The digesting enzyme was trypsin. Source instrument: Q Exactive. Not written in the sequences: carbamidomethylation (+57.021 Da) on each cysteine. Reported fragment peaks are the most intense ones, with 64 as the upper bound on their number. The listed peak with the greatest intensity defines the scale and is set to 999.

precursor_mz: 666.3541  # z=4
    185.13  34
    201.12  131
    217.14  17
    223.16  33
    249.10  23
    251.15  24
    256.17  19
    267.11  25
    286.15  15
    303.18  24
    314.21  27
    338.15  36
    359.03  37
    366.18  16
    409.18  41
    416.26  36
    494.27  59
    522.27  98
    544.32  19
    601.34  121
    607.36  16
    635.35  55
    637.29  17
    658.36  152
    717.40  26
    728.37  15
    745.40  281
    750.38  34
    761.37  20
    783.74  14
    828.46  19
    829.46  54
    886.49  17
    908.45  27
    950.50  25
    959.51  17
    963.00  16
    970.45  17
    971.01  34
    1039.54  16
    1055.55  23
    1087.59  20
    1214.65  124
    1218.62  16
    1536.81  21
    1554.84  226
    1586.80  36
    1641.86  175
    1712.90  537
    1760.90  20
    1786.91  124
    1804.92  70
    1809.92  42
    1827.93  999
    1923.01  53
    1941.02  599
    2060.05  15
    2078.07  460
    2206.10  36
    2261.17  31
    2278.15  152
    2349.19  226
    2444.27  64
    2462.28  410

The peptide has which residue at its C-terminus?
Arginine (R)

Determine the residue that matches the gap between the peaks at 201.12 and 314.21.
The difference is 113.09, which corresponds to leucine or isoleucine (L/I), residue mass 113.08.

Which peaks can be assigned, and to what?
y2+ = 303.18; y3+ = 416.26; y4+ = 544.32; y5+ = 601.34; y6+ = 658.36; y7+ = 745.40; y12+ = 1214.65; y15+ = 1554.84; y16+ = 1641.86; y17+ = 1712.90; y18+ = 1827.93; y19+ = 1941.02; y19++ = 971.01; y20+ = 2078.07; y20++ = 1039.54; y22+ = 2278.15; y23+ = 2349.19; y23+++ = 783.74; y24+ = 2462.28; b2+ = 201.12; b3+ = 314.21; b9+ = 950.50; b18+ = 1804.92; y2-NH3+ = 286.15; y7-NH3+ = 728.37; y18-H2O+ = 1809.92; y19-H2O+ = 1923.01; y20-H2O+ = 2060.05; y24-H2O+ = 2444.27; b18-H2O+ = 1786.91; int LA = 185.13; int HI-CO = 223.16; int EH-H2O = 249.10; int HI = 251.15; int LAA = 256.17; int EH = 267.11; int AEH = 338.15; int HID = 366.18; int AAEH = 409.18

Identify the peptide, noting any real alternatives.
SILAAEHIDASPSRPASTLSGGQLQR
ID confidence: very strong, 99%

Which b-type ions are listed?
b2, b3, b9 and b18.

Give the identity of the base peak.
Peak m/z 1827.93 -> y18+: the last 18 residues (DASPSRPASTLSGGQLQR), charge 1+.